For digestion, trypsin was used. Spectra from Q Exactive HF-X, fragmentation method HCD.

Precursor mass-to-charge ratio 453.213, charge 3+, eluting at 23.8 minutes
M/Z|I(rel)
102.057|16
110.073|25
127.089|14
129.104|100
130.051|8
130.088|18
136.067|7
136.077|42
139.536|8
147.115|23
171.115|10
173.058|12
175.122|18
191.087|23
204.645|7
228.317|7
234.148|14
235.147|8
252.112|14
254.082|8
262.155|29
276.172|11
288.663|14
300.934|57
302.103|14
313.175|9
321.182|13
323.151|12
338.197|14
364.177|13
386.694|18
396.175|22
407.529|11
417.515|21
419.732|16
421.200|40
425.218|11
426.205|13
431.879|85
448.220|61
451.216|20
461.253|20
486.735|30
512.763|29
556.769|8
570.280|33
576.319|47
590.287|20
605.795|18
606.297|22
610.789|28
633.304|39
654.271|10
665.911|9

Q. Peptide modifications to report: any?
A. Yes, this peptide carries oxidation on M1.

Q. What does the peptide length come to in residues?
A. It has 12 residues.

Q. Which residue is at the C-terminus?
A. R = arginine.

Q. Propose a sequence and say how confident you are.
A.
* M[+15.9949]ADGEYVKGESR, very high, 99%

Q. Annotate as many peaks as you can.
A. 431.879 = p-CH4SO+++, 448.220 = y4+, 576.319 = y5+, 136.077 = imm(Y), 570.280 = y10++, 512.763 = y9++, 262.155 = y2+, 191.087 = a2+, 606.297 = y11++ 13C, 605.795 = y11++, 175.122 = y1+, 102.057 = imm(E), 419.732 = y7++, 338.197 = y6++, 302.103 = int DGE, 288.663 = y5++

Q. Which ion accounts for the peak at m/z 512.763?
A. The m/z 512.763 peak is y9++, meaning the last 9 residues (GEYVKGESR), charge 2+.

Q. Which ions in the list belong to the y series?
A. y1, y2, y4, y5, y6, y7, y9, y10 and y11.

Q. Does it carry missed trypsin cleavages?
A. 1, namely after K8.